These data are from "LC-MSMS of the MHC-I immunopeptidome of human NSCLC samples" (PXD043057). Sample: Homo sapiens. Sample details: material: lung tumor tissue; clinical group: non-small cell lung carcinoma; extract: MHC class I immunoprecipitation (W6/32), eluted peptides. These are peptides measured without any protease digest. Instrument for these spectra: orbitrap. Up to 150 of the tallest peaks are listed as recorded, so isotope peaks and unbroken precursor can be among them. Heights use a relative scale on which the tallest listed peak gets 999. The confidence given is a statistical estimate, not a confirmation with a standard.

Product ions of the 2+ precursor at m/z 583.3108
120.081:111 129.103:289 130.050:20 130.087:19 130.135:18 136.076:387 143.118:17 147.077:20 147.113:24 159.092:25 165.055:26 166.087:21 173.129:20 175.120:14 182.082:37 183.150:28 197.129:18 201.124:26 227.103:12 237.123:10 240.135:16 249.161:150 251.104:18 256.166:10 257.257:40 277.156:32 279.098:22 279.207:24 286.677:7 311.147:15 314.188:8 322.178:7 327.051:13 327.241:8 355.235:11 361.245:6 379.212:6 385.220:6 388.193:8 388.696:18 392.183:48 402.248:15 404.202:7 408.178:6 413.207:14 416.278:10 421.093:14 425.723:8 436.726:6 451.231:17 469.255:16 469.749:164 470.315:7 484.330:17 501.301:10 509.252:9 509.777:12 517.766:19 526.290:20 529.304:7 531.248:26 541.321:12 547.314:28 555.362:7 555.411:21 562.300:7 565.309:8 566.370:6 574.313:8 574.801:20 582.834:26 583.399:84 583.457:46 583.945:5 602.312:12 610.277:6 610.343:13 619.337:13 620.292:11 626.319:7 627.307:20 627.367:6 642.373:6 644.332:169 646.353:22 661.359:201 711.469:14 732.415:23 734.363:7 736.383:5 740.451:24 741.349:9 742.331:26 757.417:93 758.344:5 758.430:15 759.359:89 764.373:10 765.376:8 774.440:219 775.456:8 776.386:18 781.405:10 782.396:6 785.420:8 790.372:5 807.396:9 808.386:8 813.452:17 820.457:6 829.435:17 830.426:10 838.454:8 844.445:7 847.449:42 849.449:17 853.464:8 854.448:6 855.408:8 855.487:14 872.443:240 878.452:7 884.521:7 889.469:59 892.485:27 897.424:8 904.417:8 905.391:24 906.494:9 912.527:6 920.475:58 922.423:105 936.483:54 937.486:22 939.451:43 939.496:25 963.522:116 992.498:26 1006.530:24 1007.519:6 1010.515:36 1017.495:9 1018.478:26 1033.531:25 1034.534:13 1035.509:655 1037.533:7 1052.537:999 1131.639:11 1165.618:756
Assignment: IYDICRRNL 99%
Modified residues: none; Calculated monoisotopic mass: 1164.6074 Da; Cleavages seen: 7 of 8; Order not fixed by the main ion series: C5-R6
What each peak is: [(402.248, "y(3)"), (661.359, "y(5)"), (774.440, "y(6)"), (889.469, "y(7)"), (1052.537, "y(8)"), (277.156, "b(2)"), (392.183, "b(3)"), (764.373, "b(6)"), (920.475, "b(7)"), (517.766, "b(8)++"), (385.220, "y(3)-NH3"), (541.321, "y(4)-NH3"), (644.332, "y(5)-NH3"), (757.417, "y(6)-NH3"), (379.212, "y(6)-NH3++"), (872.443, "y(7)-NH3"), (436.726, "y(7)-NH3++"), (1035.509, "y(8)-NH3"), (1017.495, "b(8)-NH3"), (509.252, "b(8)-NH3++"), (249.161, "a(2)"), (736.383, "a(6)"), (892.485, "a(7)"), (574.313, "p-H2O++"), (574.801, "p-NH3++"), (1165.618, "p"), (251.104, "internal YD-CO"), (279.098, "internal YD"), (529.304, "internal ICRR"), (136.076, "Imm-Y"), (765.376, "b(6) isotope")]